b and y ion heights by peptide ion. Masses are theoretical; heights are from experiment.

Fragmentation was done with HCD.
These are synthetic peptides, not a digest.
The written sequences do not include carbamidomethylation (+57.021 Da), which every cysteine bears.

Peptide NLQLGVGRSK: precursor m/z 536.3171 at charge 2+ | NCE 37
1. 147.113	40 (y1)
2. 228.134	250 (b2)
3. 234.145	30 (y2)
4. 302.182	30 (y6++)
5. 356.193	370 (b3)
6. 358.724	20 (y7++)
7. 422.754	30 (y8++)
8. 447.267	270 (y4)
9. 479.296	30 (y9++)
10. 546.336	130 (y5)
11. 603.357	999 (y6)
12. 716.441	979 (y7)
13. 844.500	669 (y8)

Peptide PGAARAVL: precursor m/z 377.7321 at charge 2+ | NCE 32
1. 132.102	30 (y1)
2. 155.081	80 (b2)
3. 226.119	20 (b3)
4. 227.132	20 (b5++)
5. 262.651	30 (b6++)
6. 312.185	20 (b7++)
7. 453.257	20 (b5)
8. 458.309	20 (y4)
9. 524.294	30 (b6)
10. 529.346	60 (y5)
11. 600.383	160 (y6)
12. 623.362	20 (b7)
13. 657.404	999 (y7)

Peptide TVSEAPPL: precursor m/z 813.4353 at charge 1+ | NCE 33
1. 201.123	20 (b2)
2. 229.155	280 (y2)
3. 288.155	20 (b3)
4. 326.207	999 (y3)
5. 397.245	20 (y4)
6. 417.198	10 (b4)
7. 488.235	20 (b5)

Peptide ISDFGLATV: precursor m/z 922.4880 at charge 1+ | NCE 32
1. 201.123	140 (b2)
2. 219.134	200 (y2)
3. 290.171	50 (y3)
4. 316.150	350 (b3)
5. 460.277	20 (y5)
6. 463.219	50 (b4)
7. 520.240	999 (b5)
8. 607.345	30 (y6)
9. 633.324	190 (b6)
10. 704.361	160 (b7)
11. 805.409	40 (b8)

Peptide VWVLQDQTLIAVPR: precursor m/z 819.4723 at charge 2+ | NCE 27
1. 175.119	30 (y1)
2. 272.172	599 (y2)
3. 286.155	999 (b2)
4. 371.240	220 (y3)
5. 385.223	559 (b3)
6. 442.277	330 (y4)
7. 498.307	80 (b4)
8. 555.361	190 (y5)
9. 570.822	30 (y10++)
10. 626.366	50 (b5)
11. 627.364	50 (y11++)
12. 668.445	100 (y6)
13. 676.898	20 (y12++)
14. 741.393	30 (b6)
15. 769.493	130 (y7)
16. 769.938	20 (y13++)
17. 869.452	30 (b7)
18. 897.552	160 (y8)
19. 970.499	30 (b8)
20. 1012.579	410 (y9)
21. 1083.583	30 (b9)
22. 1140.637	470 (y10)
23. 1196.667	30 (b10)
24. 1253.721	480 (y11)
25. 1267.704	30 (b11)
26. 1352.790	270 (y12)
27. 1366.773	10 (b12)

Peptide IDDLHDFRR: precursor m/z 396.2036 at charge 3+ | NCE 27
1. 175.119	80 (y1)
2. 229.118	30 (b2)
3. 239.648	130 (y3++)
4. 297.161	20 (y4++)
5. 344.145	20 (b3)
6. 365.691	80 (y5++)
7. 422.233	350 (y6++)
8. 478.288	60 (y3)
9. 479.746	360 (y7++)
10. 537.260	999 (y8++)
11. 593.315	30 (y4)
12. 709.315	20 (b6)

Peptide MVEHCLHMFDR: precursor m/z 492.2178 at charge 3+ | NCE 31
1. 175.119	320 (y1)
2. 231.116	200 (b2)
3. 290.146	40 (y2)
4. 353.160	150 (y5++)
5. 360.159	20 (b3)
6. 409.703	30 (y6++)
7. 437.214	300 (y3)
8. 454.199	90 (b7++)
9. 489.718	260 (y7++)
10. 497.218	20 (b4)
11. 519.720	10 (b8++)
12. 558.247	999 (y8++)
13. 568.255	639 (y4)
14. 622.769	579 (y9++)
15. 650.767	10 (b10++)
16. 657.248	40 (b5)
17. 672.303	529 (y10++)
18. 705.314	500 (y5)
19. 770.332	40 (b6)
20. 818.398	330 (y6)
21. 907.391	20 (b7)
22. 978.428	589 (y7)
23. 1115.487	40 (y8)

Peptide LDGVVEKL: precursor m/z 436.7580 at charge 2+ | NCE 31
1. 132.102	140 (y1)
2. 229.118	769 (b2)
3. 260.197	999 (y2)
4. 286.140	440 (b3)
5. 385.208	200 (b4)
6. 389.239	450 (y3)
7. 488.308	569 (y4)
8. 587.376	60 (y5)
9. 644.398	500 (y6)
10. 741.414	150 (b7)
11. 759.425	599 (y7)

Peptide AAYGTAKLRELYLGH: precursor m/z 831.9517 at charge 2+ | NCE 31
1. 143.081	24 (b2)
2. 156.077	999 (y1)
3. 213.098	828 (y2)
4. 306.145	49 (b3)
5. 326.182	317 (y3)
6. 363.166	49 (b4)
7. 464.214	49 (b5)
8. 489.246	195 (y4)
9. 535.251	24 (b6)
10. 564.830	24 (y9++)
11. 587.833	24 (b11++)
12. 600.348	49 (y10++)
13. 602.330	24 (y5)
14. 650.872	49 (y11++)
15. 669.364	73 (b12++)
16. 679.383	171 (y12++)
17. 725.906	73 (b13++)
18. 731.372	24 (y6)
19. 754.417	73 (b14++)
20. 760.915	317 (y13++)
21. 776.430	49 (b8)
22. 796.433	97 (y14++)
23. 887.473	97 (y7)
24. 932.531	49 (b9)
25. 1000.557	146 (y8)
26. 1061.574	49 (b10)
27. 1128.652	146 (y9)
28. 1174.658	122 (b11)
29. 1199.690	122 (y10)
30. 1300.737	49 (y11)
31. 1337.721	219 (b12)
32. 1357.759	146 (y12)
33. 1450.805	268 (b13)
34. 1507.827	390 (b14)
35. 1520.822	24 (y13)

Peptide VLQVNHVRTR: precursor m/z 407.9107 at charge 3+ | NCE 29
1. 175.119	60 (y1)
2. 213.160	60 (b2)
3. 276.167	20 (y2)
4. 334.701	20 (y5++)
5. 341.218	10 (b3)
6. 391.723	90 (y6++)
7. 432.268	20 (y3)
8. 441.257	320 (y7++)
9. 505.286	999 (y8++)
10. 531.336	20 (y4)
11. 561.828	549 (y9++)
12. 782.438	20 (y6)

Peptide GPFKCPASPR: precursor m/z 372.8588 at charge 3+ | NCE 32
1. 136.589	30 (y2++)
2. 155.081	250 (b2)
3. 175.119	500 (y1)
4. 264.150	170 (y5++)
5. 272.172	340 (y2)
6. 295.641	20 (b5++)
7. 302.150	70 (b3)
8. 344.168	70 (b6++)
9. 359.204	829 (y3)
10. 408.213	50 (y7++)
11. 430.245	500 (b4)
12. 481.747	40 (y8++)
13. 527.294	999 (y5)
14. 590.276	220 (b5)
15. 687.328	509 (b6)
16. 815.419	20 (y7)

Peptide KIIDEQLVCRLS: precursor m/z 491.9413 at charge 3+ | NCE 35
1. 106.050	80 (y1)
2. 219.134	20 (y2)
3. 242.186	40 (b2)
4. 268.136	30 (y4++)
5. 317.671	70 (y5++)
6. 355.270	100 (b3)
7. 364.203	10 (b6++)
8. 375.235	70 (y3)
9. 470.297	130 (b4)
10. 535.266	999 (y4)
11. 599.340	130 (b5)
12. 628.345	20 (b10++)
13. 634.334	749 (y5)
14. 727.398	280 (b6)
15. 747.418	230 (y6)
16. 840.483	100 (b7)